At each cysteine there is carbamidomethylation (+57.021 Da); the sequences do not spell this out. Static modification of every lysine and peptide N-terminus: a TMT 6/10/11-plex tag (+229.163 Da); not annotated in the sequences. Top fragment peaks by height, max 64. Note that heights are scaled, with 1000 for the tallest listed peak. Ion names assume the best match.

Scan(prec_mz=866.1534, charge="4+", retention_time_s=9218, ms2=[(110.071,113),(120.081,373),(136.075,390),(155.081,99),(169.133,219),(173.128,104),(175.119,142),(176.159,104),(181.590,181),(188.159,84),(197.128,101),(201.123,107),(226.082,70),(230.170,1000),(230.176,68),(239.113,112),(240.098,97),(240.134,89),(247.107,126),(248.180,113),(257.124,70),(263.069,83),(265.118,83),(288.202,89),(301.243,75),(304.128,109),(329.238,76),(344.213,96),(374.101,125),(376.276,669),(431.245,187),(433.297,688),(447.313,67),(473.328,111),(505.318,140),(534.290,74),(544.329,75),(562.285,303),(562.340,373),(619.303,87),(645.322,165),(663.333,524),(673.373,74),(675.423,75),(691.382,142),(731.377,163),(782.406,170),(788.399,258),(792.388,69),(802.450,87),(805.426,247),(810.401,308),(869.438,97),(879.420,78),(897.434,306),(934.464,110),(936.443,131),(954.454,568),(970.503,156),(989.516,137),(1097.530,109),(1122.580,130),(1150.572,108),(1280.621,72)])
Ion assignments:
* 120.081 = imm(F)
* 136.075 = imm(Y)
* 155.081 = int(GP)
* 169.133 = int(PV-CO)
* 173.128 = int(TV-CO)
* 197.128 = int(PV)
* 201.123 = int(TV)
* 230.170 = tag ion
* 247.107 = int(YT-H2O)
* 257.124 = int(QQ)
* 263.069 = int(DM(ox))
* 265.118 = int(YT)
* 344.213 = b1
* 376.276 = y1
* 431.245 = b2
* 433.297 = y2
* 534.290 = a3
* 544.329 = y3-H2O
* 562.285 = b3
* 562.340 = y3
* 645.322 = b4-H2O
* 663.333 = b4
* 673.373 = y4-H2O
* 691.382 = y4
* 782.406 = a5
* 788.399 = y5-NH3
* 792.388 = b5-H2O
* 805.426 = y5
* 810.401 = b5
* 869.438 = a6
* 879.420 = b6-H2O
* 897.434 = b6
* 934.464 = y6
* 936.443 = b7-H2O
* 954.454 = b7
* 1097.530 = y7
* 1122.580 = a9
* 1150.572 = b9
Best hit: NSMTFSGPVEDM(ox)FGYTVQQYENEEGK
Probability: 0.99
Mods: oxidation on M12
Chemical formula: C145[13C]8H227N33[15N]2O52S2
Monoisotopic mass: 3460.5845 Da
Precursor error: +0.0 ppm
Share of listed intensity explained: 76%
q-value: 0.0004
Order not shown by the fragments: P8-V9, E10-Q19

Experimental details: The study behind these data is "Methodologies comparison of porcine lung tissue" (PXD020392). The sample comes from Sus scrofa domesticus. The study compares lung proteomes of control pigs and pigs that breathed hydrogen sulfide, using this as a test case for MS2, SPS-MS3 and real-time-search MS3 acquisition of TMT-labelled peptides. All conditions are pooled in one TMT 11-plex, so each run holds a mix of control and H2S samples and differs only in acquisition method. Experimental condition: material: lung tissue; tmt mix: control and hydrogen sulfide inhalation lung samples; fraction: fraction 4. Cleaved with trypsin. The spectra come from Orbitrap Fusion Lumos, and fragmentation was by HCD.